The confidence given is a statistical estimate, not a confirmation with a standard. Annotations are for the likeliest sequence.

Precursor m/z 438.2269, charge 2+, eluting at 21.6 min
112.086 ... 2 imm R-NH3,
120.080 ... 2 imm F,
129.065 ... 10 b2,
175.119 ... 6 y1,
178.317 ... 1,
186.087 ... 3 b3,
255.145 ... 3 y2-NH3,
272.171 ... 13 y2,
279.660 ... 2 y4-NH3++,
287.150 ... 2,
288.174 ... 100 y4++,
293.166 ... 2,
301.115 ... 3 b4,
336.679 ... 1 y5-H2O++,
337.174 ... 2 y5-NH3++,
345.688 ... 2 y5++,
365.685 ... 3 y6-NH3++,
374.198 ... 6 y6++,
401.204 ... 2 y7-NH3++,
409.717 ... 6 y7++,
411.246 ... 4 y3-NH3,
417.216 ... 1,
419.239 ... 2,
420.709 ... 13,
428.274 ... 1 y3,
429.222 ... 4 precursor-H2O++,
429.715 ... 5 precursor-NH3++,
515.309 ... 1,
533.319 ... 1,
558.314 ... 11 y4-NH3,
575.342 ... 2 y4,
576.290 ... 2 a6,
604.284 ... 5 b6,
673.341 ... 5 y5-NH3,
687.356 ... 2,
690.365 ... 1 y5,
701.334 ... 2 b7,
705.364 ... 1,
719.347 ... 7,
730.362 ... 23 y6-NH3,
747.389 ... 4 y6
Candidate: GAGDFRPR, probability 99%
Modifications: none
Elemental formula: C37H58N14O11
Mass error: -1.9 ppm
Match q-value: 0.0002
From protein: BY PROTMAP: gi|472588454|gb|EMS25926.1| 40S ribosomal protein s10 [Rhodosporidium toruloides NP11] gi|647396246|emb|CDR38270.1| RHTO0S03e07228g1_1 [Rhodosporidium toruloides] (FGENESH: predicted gene_1.568, A0A0K3C7U8)
Protein's organism: Rhodotorula toruloides
Peptide ends: one end was not made by the enzyme
Stretches of unproven order: none

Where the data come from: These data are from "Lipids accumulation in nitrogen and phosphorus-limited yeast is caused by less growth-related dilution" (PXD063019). Species listed for the study: Yarrowia lipolytica and Rhodotorula toruloides. Recorded for this sample: strain: IFO0880; material: cells; method: label-free data-dependent acquisition, Orbitrap Fusion Lumos. The protein sample was treated with trypsin for digestion. Fragmented using HCD.